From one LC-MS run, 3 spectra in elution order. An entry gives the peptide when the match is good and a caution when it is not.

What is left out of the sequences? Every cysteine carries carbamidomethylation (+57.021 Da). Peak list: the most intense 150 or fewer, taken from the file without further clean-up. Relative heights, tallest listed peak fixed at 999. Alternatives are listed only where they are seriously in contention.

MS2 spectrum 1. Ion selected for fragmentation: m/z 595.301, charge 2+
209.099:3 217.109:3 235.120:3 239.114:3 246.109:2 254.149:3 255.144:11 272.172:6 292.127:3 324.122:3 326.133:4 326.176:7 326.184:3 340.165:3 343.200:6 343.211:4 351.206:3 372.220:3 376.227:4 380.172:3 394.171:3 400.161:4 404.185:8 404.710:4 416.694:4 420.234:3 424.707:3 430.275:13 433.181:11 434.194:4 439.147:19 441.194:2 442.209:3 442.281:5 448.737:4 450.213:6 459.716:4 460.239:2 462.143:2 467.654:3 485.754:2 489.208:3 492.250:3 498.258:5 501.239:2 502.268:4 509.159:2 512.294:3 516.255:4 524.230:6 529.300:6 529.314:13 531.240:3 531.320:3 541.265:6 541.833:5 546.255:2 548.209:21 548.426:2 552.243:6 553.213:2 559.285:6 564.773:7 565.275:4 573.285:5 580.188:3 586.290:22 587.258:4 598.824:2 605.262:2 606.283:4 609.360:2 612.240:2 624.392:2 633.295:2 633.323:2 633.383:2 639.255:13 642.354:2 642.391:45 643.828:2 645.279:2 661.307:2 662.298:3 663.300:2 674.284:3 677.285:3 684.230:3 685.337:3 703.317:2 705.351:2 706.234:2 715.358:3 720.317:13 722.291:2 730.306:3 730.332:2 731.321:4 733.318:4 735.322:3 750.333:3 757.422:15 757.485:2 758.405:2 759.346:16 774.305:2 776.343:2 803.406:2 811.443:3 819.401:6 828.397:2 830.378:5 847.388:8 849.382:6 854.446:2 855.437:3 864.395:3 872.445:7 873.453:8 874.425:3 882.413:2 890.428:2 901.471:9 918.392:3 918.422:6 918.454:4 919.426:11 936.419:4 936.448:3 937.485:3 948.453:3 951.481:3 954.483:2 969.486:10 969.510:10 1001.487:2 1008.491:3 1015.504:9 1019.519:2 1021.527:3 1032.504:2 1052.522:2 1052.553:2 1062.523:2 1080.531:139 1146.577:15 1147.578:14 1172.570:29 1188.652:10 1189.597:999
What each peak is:
255.144 y2-NH3
272.172 y2
326.184 y3-NH3
343.211 y3
433.181 b4
442.281 y4
459.716 b9^2+
529.314 y5
548.209 b5
586.290 prec-H2O^2+
624.392 y6-H2O
633.295 a6
642.391 y6
661.307 b6
730.306 b7-H2O
757.422 y7
819.401 a8
847.388 b8
854.446 y8-H2O
855.437 y8-NH3
872.445 y8
873.453 y8 13C
918.422 b9
951.481 y9-H2O
969.510 y9
1015.504 b10
1052.522 y10
1189.597 prec
Peptide call: HT[Dehydrated]PDDLSVAPR
How sure: 0.35
Could also be: n/a

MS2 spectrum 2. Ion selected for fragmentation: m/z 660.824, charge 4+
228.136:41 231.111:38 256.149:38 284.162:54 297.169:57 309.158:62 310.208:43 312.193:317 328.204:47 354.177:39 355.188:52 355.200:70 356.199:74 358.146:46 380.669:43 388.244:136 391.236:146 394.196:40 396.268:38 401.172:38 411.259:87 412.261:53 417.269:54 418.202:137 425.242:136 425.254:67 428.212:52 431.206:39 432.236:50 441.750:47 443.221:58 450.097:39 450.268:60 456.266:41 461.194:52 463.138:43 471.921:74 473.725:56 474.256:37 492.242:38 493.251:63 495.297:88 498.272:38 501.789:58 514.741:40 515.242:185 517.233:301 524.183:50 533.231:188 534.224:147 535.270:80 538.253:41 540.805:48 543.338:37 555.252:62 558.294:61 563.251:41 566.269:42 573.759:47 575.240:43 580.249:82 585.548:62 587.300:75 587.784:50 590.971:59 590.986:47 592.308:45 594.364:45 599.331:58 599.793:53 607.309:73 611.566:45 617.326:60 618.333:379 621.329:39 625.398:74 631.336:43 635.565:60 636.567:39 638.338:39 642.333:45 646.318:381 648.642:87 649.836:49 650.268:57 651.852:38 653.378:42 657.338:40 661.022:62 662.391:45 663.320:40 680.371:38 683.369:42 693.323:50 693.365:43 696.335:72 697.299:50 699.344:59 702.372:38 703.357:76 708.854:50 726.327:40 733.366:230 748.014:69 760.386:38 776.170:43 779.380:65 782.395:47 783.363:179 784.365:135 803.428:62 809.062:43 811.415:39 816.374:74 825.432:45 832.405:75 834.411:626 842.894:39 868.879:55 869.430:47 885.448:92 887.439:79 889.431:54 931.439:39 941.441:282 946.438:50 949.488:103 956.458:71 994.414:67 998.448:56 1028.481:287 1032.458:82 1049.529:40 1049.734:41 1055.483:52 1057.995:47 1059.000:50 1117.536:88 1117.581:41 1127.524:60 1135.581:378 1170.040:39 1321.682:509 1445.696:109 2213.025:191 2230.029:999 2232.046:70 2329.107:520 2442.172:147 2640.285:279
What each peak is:
312.193 b3
401.172 y3-NH3
411.259 b4
418.202 y3
425.242 internal PIVN[Deamidated]
514.741 y9^2+
533.231 y4
566.269 b6-NH3
599.793 y11^2+
635.565 y23^4+
646.318 y5
703.357 b20^3+
733.366 y14^2+
783.363 y6
784.365 y6 13C
811.415 y15^2+
941.441 y8
949.488 y17^2+
1028.481 y9
1057.995 y19^2+
1127.524 y10
2213.025 y20-NH3
2230.029 y20
2329.107 y21
2442.172 y22
2640.285 prec
Peptide call: TPIVN[Deamidated]GCEFRPGLAVSSAHIDNER
How sure: 0.95
Could also be: n/a
Modified residues: deamidation on N5

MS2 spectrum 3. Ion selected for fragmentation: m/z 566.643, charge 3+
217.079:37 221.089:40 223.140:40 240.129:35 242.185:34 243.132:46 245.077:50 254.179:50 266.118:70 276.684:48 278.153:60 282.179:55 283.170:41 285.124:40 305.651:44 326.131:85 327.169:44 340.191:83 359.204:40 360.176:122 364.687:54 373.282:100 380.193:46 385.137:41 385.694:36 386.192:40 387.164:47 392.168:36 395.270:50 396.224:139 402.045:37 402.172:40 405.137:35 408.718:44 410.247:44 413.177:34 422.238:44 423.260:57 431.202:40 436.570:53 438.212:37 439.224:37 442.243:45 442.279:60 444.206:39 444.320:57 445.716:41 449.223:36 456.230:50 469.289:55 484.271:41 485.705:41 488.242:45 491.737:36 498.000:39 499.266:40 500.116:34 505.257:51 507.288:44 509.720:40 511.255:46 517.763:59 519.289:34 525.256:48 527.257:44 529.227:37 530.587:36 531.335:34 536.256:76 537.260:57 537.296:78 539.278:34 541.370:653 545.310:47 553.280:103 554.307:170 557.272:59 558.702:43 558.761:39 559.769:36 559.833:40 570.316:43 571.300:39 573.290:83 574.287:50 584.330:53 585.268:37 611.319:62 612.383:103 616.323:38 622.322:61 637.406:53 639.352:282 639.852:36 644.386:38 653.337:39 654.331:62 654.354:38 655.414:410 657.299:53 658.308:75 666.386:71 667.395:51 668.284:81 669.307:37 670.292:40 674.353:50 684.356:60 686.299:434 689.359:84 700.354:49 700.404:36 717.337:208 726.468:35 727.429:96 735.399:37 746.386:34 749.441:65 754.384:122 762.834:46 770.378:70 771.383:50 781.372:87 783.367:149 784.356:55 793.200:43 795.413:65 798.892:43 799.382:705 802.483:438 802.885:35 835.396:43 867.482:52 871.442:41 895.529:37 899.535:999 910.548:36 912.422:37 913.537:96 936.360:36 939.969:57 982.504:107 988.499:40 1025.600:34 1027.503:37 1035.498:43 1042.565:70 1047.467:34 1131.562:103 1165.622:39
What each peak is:
217.079 a2
242.185 y2-H2O
243.132 internal EL
245.077 b2
282.179 internal PAL
373.282 y3
396.224 internal NPAL
444.320 y4
541.370 y5
655.414 y6
658.308 a6
668.284 b6-H2O
686.299 b6
727.429 y13^2+
771.383 a7
781.372 b7-H2O
799.382 b7
802.483 y7
899.535 y8
Peptide call: DESKPELPFNPALLK
How sure: 0.99
Could also be: n/a
Modified residues: none
Peptide ends: one end was not made by the enzyme

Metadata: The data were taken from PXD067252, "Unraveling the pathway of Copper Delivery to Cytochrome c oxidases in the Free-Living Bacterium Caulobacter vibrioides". Sample from Caulobacter vibrioides NA1000. The sample: strain: NA1000; material: whole cells. The digestion used trypsin. Acquired on timsTOF Pro.